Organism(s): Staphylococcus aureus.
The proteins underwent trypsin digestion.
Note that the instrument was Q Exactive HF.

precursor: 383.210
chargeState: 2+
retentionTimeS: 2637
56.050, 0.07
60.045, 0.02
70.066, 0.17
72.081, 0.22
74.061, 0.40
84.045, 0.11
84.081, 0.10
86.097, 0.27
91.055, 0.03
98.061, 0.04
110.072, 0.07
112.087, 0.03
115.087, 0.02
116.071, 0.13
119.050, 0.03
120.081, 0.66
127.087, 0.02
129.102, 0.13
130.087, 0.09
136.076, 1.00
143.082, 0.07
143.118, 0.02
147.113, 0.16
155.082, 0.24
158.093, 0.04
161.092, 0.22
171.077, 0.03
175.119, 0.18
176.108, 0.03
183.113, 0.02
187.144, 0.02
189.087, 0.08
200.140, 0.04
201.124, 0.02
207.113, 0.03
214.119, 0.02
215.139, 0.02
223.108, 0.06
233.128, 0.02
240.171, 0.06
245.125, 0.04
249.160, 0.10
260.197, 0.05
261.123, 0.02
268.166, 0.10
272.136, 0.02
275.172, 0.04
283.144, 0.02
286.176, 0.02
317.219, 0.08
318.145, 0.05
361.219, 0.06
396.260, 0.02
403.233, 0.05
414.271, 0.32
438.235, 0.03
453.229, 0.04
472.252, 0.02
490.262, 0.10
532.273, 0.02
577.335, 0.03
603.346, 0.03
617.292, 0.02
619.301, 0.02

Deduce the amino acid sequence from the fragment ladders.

For the precursor at m/z 383.210 in charge state 2+, the neutral mass is 764.405 Da.

Series: y; read from: C-terminus; start: water plus a proton (19.018):
y1 147.113: +128.095 = K
y2 260.197: +113.084 = L/I
y3 317.219: +57.022 = G
y4 414.271: +97.052 = P
y5 577.335: +163.064 = Y
MH+ - last y ion: 188.08 = tentatively G + M, or S + T, order unknown

Sequence with mass gaps: [188.08 Da]YPGLK. L is written for L/I.

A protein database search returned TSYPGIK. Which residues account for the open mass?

Gap 188.08 -> TS (188.080)
The peptide's calculated mass is 764.407 Da.

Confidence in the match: 0.98
Peak identities: 60.045: S immonium, 70.066: P immonium, 74.061: a1, 84.081: K-NH3 immonium, 86.097: L/I immonium, 127.087: internal PG-CO, 129.102: y1-H2O, 130.087: y1-NH3, 136.076: Y immonium, 147.113: y1, 155.082: internal PG, 161.092: a2, 171.077: b2-H2O, 189.087: b2, 233.128: internal YP-CO, 260.197: y2, 261.123: internal YP, 268.166: internal PGI, 317.219: y3, 318.145: internal YPG, 396.260: y4-H2O, 414.271: y4, 577.335: y5